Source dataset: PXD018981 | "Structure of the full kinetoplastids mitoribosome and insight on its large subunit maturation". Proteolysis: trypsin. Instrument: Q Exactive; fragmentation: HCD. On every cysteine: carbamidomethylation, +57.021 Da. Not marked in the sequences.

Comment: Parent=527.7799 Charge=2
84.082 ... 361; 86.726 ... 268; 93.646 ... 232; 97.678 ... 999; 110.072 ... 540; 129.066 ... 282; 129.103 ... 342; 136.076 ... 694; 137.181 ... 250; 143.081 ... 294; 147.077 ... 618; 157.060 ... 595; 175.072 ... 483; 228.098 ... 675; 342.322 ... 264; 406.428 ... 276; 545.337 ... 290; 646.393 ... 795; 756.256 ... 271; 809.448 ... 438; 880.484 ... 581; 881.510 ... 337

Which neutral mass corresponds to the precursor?
With 1.00728 as the proton mass, (m/z − 1.00728) × 2 = 1053.545 Da.

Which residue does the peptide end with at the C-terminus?
K = lysine.

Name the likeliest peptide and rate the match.
SSAYTERLK (confidence 99%)

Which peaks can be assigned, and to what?
646.393,y5
136.076,imm. Y
228.098,b3-H2O
147.077,a2
157.060,b2-H2O
880.484,y7
175.072,b2
809.448,y6
84.082,imm. K-NH3
129.103,y1-H2O
545.337,y4

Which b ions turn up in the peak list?
b2.

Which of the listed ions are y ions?
y4, y5, y6 and y7.

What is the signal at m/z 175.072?
The annotation at m/z 175.072 is b2, which stands for the first 2 residues (SS), charge 1+.